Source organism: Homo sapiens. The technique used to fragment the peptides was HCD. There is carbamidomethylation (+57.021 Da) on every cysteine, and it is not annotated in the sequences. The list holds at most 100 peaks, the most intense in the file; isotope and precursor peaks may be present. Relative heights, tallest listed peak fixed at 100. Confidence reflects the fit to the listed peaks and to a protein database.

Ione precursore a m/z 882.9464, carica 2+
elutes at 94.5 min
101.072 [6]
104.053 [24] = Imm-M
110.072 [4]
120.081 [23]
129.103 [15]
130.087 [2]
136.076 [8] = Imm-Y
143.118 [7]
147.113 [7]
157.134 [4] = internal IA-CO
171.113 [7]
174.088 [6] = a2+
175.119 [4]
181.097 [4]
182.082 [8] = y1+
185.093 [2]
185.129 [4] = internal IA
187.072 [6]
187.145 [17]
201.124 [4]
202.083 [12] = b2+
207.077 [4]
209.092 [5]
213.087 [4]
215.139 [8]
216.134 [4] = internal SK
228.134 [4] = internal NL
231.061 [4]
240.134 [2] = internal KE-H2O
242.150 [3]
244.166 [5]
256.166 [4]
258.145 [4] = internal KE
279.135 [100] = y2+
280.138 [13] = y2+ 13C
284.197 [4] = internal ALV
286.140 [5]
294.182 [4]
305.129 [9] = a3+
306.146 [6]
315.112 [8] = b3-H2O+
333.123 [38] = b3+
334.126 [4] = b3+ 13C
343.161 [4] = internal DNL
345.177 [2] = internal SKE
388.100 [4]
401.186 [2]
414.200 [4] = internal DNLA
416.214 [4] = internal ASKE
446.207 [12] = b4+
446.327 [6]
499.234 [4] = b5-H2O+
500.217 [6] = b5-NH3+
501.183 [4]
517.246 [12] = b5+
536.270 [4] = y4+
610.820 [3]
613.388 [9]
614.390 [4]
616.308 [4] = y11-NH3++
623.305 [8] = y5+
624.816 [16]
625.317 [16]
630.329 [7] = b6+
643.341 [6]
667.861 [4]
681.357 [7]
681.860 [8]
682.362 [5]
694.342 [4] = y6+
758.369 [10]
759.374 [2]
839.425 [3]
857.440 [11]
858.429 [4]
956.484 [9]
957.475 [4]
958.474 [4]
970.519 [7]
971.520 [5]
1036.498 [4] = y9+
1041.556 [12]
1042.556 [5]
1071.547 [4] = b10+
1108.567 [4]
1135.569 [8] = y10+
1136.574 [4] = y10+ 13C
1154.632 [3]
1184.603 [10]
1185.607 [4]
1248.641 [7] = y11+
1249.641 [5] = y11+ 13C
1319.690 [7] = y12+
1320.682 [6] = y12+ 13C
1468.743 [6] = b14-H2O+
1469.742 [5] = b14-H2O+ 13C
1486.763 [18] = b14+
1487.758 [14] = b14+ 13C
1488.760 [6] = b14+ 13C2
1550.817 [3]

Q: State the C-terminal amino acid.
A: Y = tyrosine.

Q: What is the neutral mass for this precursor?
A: Mass (neutral) 1763.878 Da, computed as (m/z − 1.00728) × 2.

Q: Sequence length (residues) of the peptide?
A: It contains 16 residues.

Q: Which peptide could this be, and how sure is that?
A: NSMIALVDNLASKEPY
ID confidence: 99%

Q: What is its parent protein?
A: Unconventional myosin-Id (MYO1D, O94832), residues 570 to 585.

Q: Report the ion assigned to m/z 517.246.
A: m/z 517.246 is assigned as b5+, that is, the first 5 residues (NSMIA), charge 1+.

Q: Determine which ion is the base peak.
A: That peak, m/z 279.135, is y2+: the last 2 residues (PY), charge 1+.

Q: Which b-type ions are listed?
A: b2, b3, b4, b5, b6, b10 and b14.